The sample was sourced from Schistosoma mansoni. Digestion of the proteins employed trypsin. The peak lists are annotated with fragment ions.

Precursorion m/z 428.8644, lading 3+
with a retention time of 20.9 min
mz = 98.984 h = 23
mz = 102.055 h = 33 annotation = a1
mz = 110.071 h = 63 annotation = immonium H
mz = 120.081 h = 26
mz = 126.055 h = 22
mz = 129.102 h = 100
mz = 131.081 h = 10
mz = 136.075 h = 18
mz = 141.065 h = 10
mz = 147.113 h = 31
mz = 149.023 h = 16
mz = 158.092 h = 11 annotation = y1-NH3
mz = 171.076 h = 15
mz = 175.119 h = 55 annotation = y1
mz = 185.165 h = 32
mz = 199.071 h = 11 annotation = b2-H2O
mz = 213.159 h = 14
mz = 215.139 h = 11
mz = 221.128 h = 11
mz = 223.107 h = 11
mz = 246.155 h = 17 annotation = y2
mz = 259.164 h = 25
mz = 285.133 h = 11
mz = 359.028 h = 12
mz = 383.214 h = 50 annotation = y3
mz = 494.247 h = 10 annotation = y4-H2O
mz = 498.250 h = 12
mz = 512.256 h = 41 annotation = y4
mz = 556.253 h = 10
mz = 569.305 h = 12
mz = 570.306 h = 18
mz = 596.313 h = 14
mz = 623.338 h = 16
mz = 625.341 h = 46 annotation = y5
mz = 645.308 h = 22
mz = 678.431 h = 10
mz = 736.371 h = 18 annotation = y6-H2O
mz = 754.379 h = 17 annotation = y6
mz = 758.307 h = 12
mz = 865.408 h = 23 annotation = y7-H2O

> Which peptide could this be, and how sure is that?
ESANEELEHAR
Reliability: 0.99

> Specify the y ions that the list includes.
y1, y2, y3, y4, y5 and y6.

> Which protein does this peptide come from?
Ferritin (A0A3Q0KGV9), residues 75 to 85; it is shared, with other genes numbering 1.

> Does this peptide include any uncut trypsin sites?
None present.

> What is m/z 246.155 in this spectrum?
m/z 246.155 is y2: the last 2 residues (AR), charge 1+.